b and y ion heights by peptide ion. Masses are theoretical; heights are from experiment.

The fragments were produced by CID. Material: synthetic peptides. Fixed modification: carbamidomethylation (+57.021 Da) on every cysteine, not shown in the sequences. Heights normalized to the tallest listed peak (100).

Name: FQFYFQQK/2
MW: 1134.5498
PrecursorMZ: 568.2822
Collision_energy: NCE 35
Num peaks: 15
275.171 2 y2
276.134 37 b2
357.184 1 y5^2+
403.230 4 y3
423.203 11 b3
430.719 2 y6^2+
494.748 5 y7^2+
550.298 48 y4
586.266 3 b4
713.362 26 y5
733.334 2 b5
860.430 100 y6
861.393 46 b6
988.489 2 y7
989.452 4 b7

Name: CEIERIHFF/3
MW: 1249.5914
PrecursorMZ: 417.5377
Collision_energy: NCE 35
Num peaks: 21
166.086 45 y1
282.152 4 y4^2+
290.081 15 b2
313.155 40 y2
344.658 17 b5^2+
360.203 25 y5^2+
401.200 16 b6^2+
403.165 30 b3
424.724 7 y6^2+
450.214 4 y3
469.729 96 b7^2+
481.266 100 y7^2+
532.207 1 b4
543.263 77 b8^2+
545.788 30 y8^2+
563.298 5 y4
688.308 4 b5
719.399 1 y5
801.392 7 b6
848.441 1 y6
938.451 1 b7

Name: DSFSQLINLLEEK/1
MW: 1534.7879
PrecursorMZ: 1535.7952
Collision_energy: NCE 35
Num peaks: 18
437.167 1 b4
518.282 7 y4
565.225 9 b5
631.366 20 y5
678.309 19 b6
745.409 69 y6
791.393 17 b7
858.493 32 y7
905.436 14 b8
971.577 21 y8
1018.520 77 b9
1099.636 7 y9
1131.604 22 b10
1186.668 19 y10
1260.647 17 b11
1333.736 10 y11
1389.690 13 b12
1420.768 100 y12

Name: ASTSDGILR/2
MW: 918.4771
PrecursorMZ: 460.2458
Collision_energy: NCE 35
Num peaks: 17
159.076 17 b2
175.119 16 y1
260.124 8 b3
287.171 3 y5^2+
288.203 37 y2
347.156 12 b4
381.211 79 y7^2+
401.287 8 y3
424.727 22 y8^2+
458.309 1 y4
519.205 3 b6
573.336 41 y5
632.289 18 b7
660.367 51 y6
745.373 18 b8
761.415 100 y7
848.447 2 y8

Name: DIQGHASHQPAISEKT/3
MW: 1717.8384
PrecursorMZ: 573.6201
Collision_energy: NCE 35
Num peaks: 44
189.105 1 y3^2+
229.118 4 b2
248.160 2 y2
276.132 1 b5^2+
289.163 1 y5^2+
324.682 1 y6^2+
355.167 1 b7^2+
357.177 3 b3
373.208 15 y7^2+
377.203 2 y3
414.198 3 b4
423.696 6 b8^2+
437.237 2 y8^2+
464.235 8 y4
487.726 100 b9^2+
505.767 4 y9^2+
549.283 5 y10^2+
551.257 4 b5
571.771 1 b11^2+
577.319 2 y5
584.801 5 y11^2+
622.294 5 b6
628.313 11 b12^2+
648.356 3 y6
653.331 7 y12^2+
671.829 6 b13^2+
681.842 18 y13^2+
709.326 3 b7
736.350 35 b14^2+
745.409 69 y7
800.397 20 b15^2+
802.413 1 y15^2+
846.385 14 b8
873.468 2 y8
974.444 11 b9
1010.527 1 y9
1071.497 1 b10
1097.559 1 y10
1142.534 1 b11
1168.596 1 y11
1255.618 1 b12
1305.655 1 y12
1342.650 1 b13
1471.692 1 b14

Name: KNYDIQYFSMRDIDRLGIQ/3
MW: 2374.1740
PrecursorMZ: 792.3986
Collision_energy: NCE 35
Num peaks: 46
243.145 1 b2
260.160 1 y2
261.121 1 b4^2+
317.182 1 y3
351.201 1 y6^2+
406.208 1 b3
430.266 1 y4
463.224 1 b7^2+
465.256 1 y8^2+
521.235 3 b4
543.307 1 y9^2+
580.275 1 b9^2+
586.367 13 y5
608.827 1 y10^2+
634.320 1 b5
652.343 4 y11^2+
701.394 2 y6
725.877 3 y12^2+
762.378 1 b6
781.359 13 b12^2+
807.409 6 y13^2+
814.478 3 y7
871.438 15 y14^2+
895.414 9 b14^2+
925.441 1 b7
927.980 33 y15^2+
929.505 11 y8
973.465 1 b15^2+
985.494 22 y16^2+
1030.007 1 b16^2+
1058.518 3 b17^2+
1067.025 42 y17^2+
1072.510 2 b8
1085.606 1 y9
1115.060 8 b18^2+
1124.047 100 y18^2+
1159.542 1 b9
1216.647 1 y10
1290.582 1 b10
1303.679 1 y11
1446.683 1 b11
1450.747 1 y12
1613.810 1 y13
1674.794 1 b13
1741.869 1 y14
1969.980 1 y16

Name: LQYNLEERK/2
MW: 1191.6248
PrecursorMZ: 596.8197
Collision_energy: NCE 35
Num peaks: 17
242.150 26 b2
303.214 18 y2
405.213 7 b3
432.257 18 y3
476.248 29 y7^2+
519.256 7 b4
523.767 4 b8^2+
540.278 19 y8^2+
561.299 24 y4
632.340 4 b5
674.383 16 y5
761.383 3 b6
788.426 30 y6
890.425 5 b7
951.489 100 y7
1046.526 8 b8
1079.548 1 y8

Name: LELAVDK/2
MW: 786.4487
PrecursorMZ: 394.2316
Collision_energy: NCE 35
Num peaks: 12
147.113 1 y1
243.134 64 b2
262.140 4 y2
273.168 1 y5^2+
356.218 8 b3
361.208 6 y3
427.255 3 b4
432.245 25 y4
526.324 2 b5
545.329 100 y5
641.350 2 b6
674.372 17 y6

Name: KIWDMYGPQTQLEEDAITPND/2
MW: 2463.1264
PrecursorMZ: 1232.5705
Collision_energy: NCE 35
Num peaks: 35
345.140 18 y3
428.266 5 b3
446.188 100 y4
543.293 7 b4
559.272 5 y5
630.309 7 y6
674.333 14 b5
731.363 1 b12^2+
745.336 7 y7
837.396 69 b6
860.406 2 b14^2+
874.379 8 y8
894.418 38 b7
953.438 13 b16^2+
991.471 4 b8
1003.421 10 y9
1009.980 18 b17^2+
1060.504 74 b18^2+
1109.030 5 b19^2+
1116.505 17 y10
1119.529 21 b9
1166.052 14 b20^2+
1220.577 15 b10
1345.612 9 y12
1348.635 33 b11
1461.719 38 b12
1473.670 1 y13
1570.723 32 y14
1590.762 36 b13
1627.745 70 y15
1719.805 19 b14
1790.808 13 y16
1834.832 23 b15
1905.869 22 b16
1921.848 6 y17

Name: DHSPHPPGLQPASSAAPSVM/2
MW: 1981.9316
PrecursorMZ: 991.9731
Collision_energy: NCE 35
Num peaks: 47
336.159 1 y3
340.125 3 b3
433.212 38 y4
437.178 1 b4
504.249 9 y5
533.757 2 b10^2+
574.237 15 b5
575.286 4 y6
582.283 3 b11^2+
617.802 3 b12^2+
661.318 3 b13^2+
662.318 2 y7
671.290 3 b6
704.834 2 b14^2+
740.352 11 b15^2+
749.350 2 y8
768.342 9 b7
773.888 2 y16^2+
775.871 80 b16^2+
820.387 1 y9
822.414 5 y17^2+
824.397 13 b17^2+
825.364 8 b8
865.930 18 y18^2+
867.913 15 b18^2+
917.440 100 y10
917.448 100 b19^2+
934.460 22 y19^2+
938.448 9 b9
1045.498 2 y11
1066.506 34 b10
1158.582 1 y12
1163.559 1 b11
1215.604 1 y13
1234.596 8 b12
1312.657 3 y14
1321.628 6 b13
1408.660 4 b14
1409.709 37 y15
1479.698 16 b15
1546.768 2 y16
1550.735 88 b16
1643.821 5 y17
1647.787 1 b17
1730.853 3 y18
1734.819 1 b18
1833.888 1 b19

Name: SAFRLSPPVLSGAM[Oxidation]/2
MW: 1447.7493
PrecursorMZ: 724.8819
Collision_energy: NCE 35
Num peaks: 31
237.090 3 y2
294.112 7 y3
306.145 1 b3
380.211 1 b7^2+
381.144 16 y4
462.246 3 b4
478.272 1 b9^2+
494.228 25 y5
534.814 2 b10^2+
572.313 1 y11^2+
575.330 10 b5
578.330 1 b11^2+
593.296 1 y6
606.840 3 b12^2+
642.359 26 b13^2+
645.847 5 y12^2+
662.362 100 b6
681.366 1 y13^2+
690.349 6 y7
759.415 1 b7
787.402 99 y8
856.468 1 b8
874.434 8 y9
955.536 40 b9
987.518 2 y10
1068.620 40 b10
1143.619 1 y11
1155.652 22 b11
1212.674 5 b12
1283.711 14 b13
1290.688 1 y12

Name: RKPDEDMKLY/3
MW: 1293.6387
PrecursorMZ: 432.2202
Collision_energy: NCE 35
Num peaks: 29
143.105 1 b2^2+
182.081 57 y1
191.632 1 b3^2+
212.134 1 y3^2+
249.145 35 b4^2+
285.203 6 b2
295.165 30 y2
313.666 4 b5^2+
335.167 2 y5^2+
371.180 36 b6^2+
382.256 8 b3
399.689 3 y6^2+
423.260 13 y3
436.700 6 b7^2+
457.202 1 y7^2+
497.283 12 b4
500.748 74 b8^2+
505.729 5 y8^2+
554.301 20 y4
557.290 100 b9^2+
569.776 1 y9^2+
626.326 4 b5
669.328 10 y5
741.353 10 b6
798.370 9 y6
872.393 20 b7
913.397 1 y7
1000.488 1 b8
1010.450 1 y8

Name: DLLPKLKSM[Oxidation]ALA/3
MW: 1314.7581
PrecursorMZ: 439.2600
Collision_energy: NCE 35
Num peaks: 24
203.139 7 y2
229.118 73 b2
274.176 1 y3
284.179 7 b5^2+
342.202 44 b3
375.215 6 y7^2+
421.212 45 y4
439.255 1 b4
439.262 1 y8^2+
448.284 1 b8^2+
487.789 35 y9^2+
508.244 13 y5
521.802 3 b9^2+
544.331 83 y10^2+
557.320 99 b10^2+
567.350 13 b5
600.873 5 y11^2+
613.862 100 b11^2+
636.339 2 y6
680.434 1 b6
749.423 2 y7
877.518 1 y8
895.561 1 b8
974.570 1 y9